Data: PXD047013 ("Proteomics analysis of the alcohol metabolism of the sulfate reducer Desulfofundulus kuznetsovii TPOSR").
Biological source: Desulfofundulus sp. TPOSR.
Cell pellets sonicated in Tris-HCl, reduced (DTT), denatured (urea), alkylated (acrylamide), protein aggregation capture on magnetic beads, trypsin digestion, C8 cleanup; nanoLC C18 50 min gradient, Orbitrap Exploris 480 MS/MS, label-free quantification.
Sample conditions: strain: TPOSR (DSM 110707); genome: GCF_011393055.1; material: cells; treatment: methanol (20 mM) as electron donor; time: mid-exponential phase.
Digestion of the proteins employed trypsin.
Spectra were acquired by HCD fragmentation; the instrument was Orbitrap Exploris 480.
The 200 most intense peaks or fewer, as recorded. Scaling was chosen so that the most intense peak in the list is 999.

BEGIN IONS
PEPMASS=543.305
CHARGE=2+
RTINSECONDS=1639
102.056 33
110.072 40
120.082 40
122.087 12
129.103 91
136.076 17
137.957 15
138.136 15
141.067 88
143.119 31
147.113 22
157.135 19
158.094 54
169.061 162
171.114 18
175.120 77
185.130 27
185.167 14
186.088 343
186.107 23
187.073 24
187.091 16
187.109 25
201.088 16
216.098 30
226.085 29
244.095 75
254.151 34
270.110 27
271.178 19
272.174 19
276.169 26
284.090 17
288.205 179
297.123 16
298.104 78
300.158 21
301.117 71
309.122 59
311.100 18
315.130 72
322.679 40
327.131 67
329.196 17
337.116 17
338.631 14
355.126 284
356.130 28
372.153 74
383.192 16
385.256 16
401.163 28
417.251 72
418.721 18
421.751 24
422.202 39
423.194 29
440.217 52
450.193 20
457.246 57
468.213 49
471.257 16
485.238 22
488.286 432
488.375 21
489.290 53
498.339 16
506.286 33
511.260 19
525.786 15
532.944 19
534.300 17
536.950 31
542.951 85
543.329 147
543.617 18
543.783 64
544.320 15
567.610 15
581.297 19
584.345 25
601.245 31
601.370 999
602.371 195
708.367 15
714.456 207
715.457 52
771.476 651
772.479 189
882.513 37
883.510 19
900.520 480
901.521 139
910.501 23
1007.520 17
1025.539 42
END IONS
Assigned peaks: y1 +R = 175.120, y2 +L = 288.205, y3 +E = 417.251, y4 +A = 488.286, y5 +I = 601.370, y6 +I = 714.456, y7 +G = 771.476, y8 +E = 900.520, b2 +AN = 186.088, b3 +E = 315.130, b4 +G = 372.153, b5 +I = 485.238, y2-NH3 = 271.178, y4-NH3 = 471.257, y5-NH3 = 584.345, y8-H2O = 882.513, b2-NH3 = 169.061, b3-H2O = 297.123, b3-NH3 = 298.104, b4-NH3 = 355.126, b5-NH3 = 468.213, b6-NH3 = 581.297, a2 = 158.094, a5 = 457.246, prec-H2O(2+) = 534.300, int(GI-CO) = 143.119, int(IA-CO) = 157.135, int(GI) = 171.114, int(IA) = 185.130, int(EG) = 187.073, int(AE) = 201.088, int(NE-CO) = 216.098, int(NE-H2O) = 226.085, int(NE) = 244.095, int(EGI) = 300.158, int(NEG) = 301.117, imm E = 102.056, b2 M+1 = 187.091, b4-NH3 M+1 = 356.130, y4 M+1 = 489.290, y5 M+1 = 602.371, y6 M+1 = 715.457, y7 M+1 = 772.479, y8-H2O M+1 = 883.510, y8 M+1 = 901.521
Ranked matches:
  ANEGIIAELR, 99%
Modifications: none | Bond coverage: 8 of 9 | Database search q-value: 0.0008 | Precursor neutral mass: 1084.595 Da | Peptide ends: one end was not made by the enzyme